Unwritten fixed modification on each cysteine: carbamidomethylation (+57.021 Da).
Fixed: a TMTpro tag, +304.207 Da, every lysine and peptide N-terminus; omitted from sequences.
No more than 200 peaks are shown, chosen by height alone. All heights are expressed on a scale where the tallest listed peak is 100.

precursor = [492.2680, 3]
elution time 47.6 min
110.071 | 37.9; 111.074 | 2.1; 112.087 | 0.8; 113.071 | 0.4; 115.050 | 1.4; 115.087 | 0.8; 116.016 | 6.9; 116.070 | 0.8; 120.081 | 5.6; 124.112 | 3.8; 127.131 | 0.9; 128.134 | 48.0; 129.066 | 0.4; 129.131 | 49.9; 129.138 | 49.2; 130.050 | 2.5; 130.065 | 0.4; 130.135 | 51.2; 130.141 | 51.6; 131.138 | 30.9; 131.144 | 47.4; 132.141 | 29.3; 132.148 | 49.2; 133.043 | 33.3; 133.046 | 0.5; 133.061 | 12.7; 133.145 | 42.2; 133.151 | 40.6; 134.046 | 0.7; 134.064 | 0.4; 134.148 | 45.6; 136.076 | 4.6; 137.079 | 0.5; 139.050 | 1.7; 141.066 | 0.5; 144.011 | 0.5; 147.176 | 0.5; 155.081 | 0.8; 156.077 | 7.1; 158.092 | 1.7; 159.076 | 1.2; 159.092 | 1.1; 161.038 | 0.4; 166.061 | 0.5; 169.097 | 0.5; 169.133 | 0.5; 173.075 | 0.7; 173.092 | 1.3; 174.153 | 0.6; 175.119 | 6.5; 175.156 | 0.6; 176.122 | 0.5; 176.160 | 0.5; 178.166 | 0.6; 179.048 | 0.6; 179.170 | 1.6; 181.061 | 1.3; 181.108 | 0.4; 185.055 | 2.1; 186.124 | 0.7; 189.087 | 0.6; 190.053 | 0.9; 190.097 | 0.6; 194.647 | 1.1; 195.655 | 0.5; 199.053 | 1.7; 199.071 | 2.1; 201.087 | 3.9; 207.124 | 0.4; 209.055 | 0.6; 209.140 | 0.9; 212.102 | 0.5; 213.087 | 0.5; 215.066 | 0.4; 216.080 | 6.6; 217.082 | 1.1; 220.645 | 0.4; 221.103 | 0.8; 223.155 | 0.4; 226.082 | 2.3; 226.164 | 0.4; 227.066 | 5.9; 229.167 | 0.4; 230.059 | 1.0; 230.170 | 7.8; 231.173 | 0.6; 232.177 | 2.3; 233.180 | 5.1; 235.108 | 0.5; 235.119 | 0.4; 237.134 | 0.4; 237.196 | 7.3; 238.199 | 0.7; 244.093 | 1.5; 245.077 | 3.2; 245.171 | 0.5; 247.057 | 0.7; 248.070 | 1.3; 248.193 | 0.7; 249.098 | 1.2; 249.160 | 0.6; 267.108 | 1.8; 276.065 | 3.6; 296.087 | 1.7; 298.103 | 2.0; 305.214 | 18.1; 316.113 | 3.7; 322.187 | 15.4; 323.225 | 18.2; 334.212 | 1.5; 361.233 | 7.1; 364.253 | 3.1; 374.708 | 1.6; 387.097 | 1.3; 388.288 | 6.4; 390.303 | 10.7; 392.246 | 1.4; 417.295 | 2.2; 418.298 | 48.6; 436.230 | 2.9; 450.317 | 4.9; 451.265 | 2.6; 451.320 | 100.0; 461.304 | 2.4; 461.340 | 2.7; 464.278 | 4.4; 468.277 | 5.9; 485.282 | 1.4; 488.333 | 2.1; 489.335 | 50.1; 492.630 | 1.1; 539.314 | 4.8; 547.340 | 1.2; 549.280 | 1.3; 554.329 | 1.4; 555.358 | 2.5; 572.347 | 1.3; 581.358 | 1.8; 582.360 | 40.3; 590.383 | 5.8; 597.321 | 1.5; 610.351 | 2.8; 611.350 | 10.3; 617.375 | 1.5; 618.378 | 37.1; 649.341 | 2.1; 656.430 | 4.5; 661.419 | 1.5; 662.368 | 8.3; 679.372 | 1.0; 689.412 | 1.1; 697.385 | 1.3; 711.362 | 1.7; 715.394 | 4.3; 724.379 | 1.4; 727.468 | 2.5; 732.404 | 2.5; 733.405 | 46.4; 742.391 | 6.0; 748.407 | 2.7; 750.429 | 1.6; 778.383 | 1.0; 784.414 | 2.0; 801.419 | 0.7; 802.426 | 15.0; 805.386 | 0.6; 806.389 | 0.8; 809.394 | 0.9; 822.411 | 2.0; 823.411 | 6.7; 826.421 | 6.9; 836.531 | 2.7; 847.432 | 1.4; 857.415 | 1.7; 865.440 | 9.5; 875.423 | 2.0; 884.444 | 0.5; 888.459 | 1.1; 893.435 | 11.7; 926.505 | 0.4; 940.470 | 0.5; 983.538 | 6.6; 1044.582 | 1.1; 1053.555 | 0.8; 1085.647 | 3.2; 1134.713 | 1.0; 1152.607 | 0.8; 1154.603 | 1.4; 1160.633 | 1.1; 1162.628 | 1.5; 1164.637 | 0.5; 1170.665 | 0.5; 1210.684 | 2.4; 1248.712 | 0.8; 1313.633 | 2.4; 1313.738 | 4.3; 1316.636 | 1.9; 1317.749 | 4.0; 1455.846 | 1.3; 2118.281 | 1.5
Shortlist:
  LAEDCMK (prob. 0.99)
Mods: only the fixed ones | Error: +0.3 ppm | Matched intensity: 71% | Cleavages seen: 6 of 6 | Protein: Syntaxin-binding protein 1 (Stxbp1, P61765) | Residues: 350-356 | Measured neutral mass: 1473.782 Da | Termini: one end was not made by the enzyme | Residues whose order the peaks leave open: none
Ion assignments: y1 (451.320), reporter (130.141), reporter (130.135), b2 (489.335), reporter (129.131), reporter (132.148), reporter (129.138), b1 (418.298), reporter (128.134), reporter (131.144), b4 (733.405), reporter (134.148), reporter (133.145), reporter (133.151), y2 (582.360), b3 (618.378), immonium C(cam) (133.043), reporter (131.138), reporter (132.141), whole tag (305.214), b5 (893.435), a1 (390.303), a5 (865.440), y3 (742.391), ED-H2O internal (227.066), a3 (590.383), b4-H2O (715.394), AE internal (201.087), AED internal (316.113), DC internal (276.065), ED internal (245.077), a2 (461.340), b5-H2O (875.423), AED-H2O internal (298.103), y4 (857.415), y3-H2O (724.379), AE-CO internal (173.092), DC-CO internal (248.070), ED-CO internal (217.082), reporter (127.131), y1++ (226.164)

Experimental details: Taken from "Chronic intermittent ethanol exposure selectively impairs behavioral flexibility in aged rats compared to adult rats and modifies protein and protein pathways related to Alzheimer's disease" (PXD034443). Sample: Rattus norvegicus. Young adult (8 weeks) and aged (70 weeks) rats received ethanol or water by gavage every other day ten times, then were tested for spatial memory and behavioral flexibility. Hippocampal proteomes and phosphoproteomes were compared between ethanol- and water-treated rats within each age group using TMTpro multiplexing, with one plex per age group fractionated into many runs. The proteins underwent trypsin digestion. Note that the instrument was Q Exactive HF.